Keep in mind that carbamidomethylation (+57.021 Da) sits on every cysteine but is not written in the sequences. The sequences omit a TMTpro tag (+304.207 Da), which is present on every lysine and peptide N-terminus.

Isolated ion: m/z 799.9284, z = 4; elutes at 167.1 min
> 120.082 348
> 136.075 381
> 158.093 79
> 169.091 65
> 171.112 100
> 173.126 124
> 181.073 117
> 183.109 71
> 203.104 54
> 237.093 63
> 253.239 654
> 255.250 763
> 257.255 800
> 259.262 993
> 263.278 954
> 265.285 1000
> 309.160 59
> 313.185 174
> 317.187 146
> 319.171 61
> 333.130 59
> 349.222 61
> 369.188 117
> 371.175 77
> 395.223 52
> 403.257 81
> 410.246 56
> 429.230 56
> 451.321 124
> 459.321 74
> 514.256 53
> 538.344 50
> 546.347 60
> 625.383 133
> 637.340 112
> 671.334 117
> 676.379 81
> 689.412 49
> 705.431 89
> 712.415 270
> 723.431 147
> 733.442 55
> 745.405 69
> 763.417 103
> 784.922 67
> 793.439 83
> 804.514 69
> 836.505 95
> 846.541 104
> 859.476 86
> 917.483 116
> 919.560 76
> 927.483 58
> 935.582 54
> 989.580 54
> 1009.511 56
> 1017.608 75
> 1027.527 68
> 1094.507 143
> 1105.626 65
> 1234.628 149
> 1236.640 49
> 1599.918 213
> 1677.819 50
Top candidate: LEESYTLNSNLGSLGVQDLFSSSK, highly likely
Elemental formula: C128[13C]14H228N30[15N]4O48 | Calculated monoisotopic mass: 3195.6796 Da | Error: +1.5 ppm | Explained intensity: 17% | Cleavages seen: 8 of 23 | Protein: Leukocyte elastase inhibitor (Serpinb1, G3GWX6) | Position in protein: 278-301 | Protein's organism: Cricetulus griseus | Order not fixed by the main ion series: L1-E3, Y5-T6, L7-L19
Matched peaks:
- 451.321: y1
- 538.344: y2
- 625.383: y3
- 712.415: y4
- 859.476: y5
- 676.379: b3
- 763.417: b4
- 1027.527: b6
- 745.405: b4-18
- 1009.511: b6-18
- 1236.640: b8-18
- 120.082: imm(F)
- 136.075: imm(Y)

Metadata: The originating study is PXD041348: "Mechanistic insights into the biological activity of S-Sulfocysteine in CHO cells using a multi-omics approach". The origin of the sample is Cricetulus griseus. Conditions of this sample: run type: fraction series; strain: CHO-K1 GS; material: cells; extract: tryptic peptides, high pH reversed-phase fraction; fraction: fraction 3. Proteins were proteolysed with trypsin. The experiment used timsTOF Pro as its mass spectrometer.